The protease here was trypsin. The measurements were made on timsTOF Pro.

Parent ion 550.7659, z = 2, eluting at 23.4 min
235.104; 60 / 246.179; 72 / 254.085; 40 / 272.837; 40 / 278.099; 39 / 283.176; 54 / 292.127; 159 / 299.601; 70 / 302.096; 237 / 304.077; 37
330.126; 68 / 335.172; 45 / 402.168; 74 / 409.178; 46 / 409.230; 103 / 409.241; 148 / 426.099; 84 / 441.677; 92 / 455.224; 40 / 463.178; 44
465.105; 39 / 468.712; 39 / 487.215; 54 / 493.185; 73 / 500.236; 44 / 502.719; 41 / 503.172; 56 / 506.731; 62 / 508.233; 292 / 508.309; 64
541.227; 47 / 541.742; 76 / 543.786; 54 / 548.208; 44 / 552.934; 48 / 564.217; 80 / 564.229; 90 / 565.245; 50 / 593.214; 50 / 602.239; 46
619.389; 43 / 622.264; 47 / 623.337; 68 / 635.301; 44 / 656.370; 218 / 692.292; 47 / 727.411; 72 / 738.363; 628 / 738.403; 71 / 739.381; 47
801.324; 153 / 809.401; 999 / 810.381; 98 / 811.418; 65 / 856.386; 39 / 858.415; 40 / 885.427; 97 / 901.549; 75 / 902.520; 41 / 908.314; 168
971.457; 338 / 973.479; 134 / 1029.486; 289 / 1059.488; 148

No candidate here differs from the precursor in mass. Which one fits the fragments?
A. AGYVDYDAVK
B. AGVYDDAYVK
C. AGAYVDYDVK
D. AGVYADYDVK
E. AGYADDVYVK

Option E: AGYADDVYVK. Counting the matched b and y ions gives 4 for A, 4 for B, 3 for C, 2 for D and 10 for E.

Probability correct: 99%
Peak assignments:
246.179 y2
292.127 b3
302.096 int(ADD)
330.126 int(DDV)
409.241 y3
506.731 y9-NH3++
508.309 y4
593.214 b6
623.337 y5
692.292 b7
738.363 y6
809.401 y7
1029.486 y9